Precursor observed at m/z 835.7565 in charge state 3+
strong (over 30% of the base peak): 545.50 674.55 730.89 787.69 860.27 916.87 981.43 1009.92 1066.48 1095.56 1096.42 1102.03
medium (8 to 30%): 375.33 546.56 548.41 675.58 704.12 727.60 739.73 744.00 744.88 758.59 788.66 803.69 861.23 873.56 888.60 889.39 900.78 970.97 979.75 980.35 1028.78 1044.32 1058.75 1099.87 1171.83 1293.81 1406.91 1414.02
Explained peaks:
y3+ +AER: 375.33
y5+ +GL: 545.50
y6+ +E: 674.55
y7+ +L: 787.69
y8+ +L: 900.78
y9+ +Q: 1028.78
y10+ +A: 1099.87
y17++: 979.75
y18++ +E: 1044.32
b5+: 548.41
b7+ +PI: 758.59
b8+ +D: 873.56
b11+ +YEQ: 1293.81
b12+ +I: 1406.91
b12++: 704.12
b13++ +A: 739.73
b14++ +Q: 803.69
b15++ +L: 860.27
b16++ +L: 916.87
b17++ +E: 981.43
b18++ +G: 1009.92
b19++ +L: 1066.48
b20++ +A: 1102.03
y5+ isotope: 546.56
y6+ isotope: 675.58
y7+ isotope: 788.66
Proposed sequence: MSSLEPIDYEQIAQLLEGLAER (0.99)
Modifications: none | Theoretical neutral mass: 2504.2469 Da | Precursor mass error: +0.3 ppm | Intensity explained: 66% | From protein: Glutamate--cysteine ligase (SELMODRAFT_83292, D8R0Y2) | Location: 63-84

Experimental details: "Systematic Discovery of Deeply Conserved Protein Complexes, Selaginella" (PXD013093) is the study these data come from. Sample origin: Selaginella moellendorffii. Experimental condition: run type: fraction series; material: green tissue; extract: native protein extract, size exclusion chromatography; fraction: SEC fraction 26. The proteins underwent trypsin digestion. Spectra were acquired on Orbitrap Fusion Lumos. Expect fragment mass errors of up to 0.5 m/z.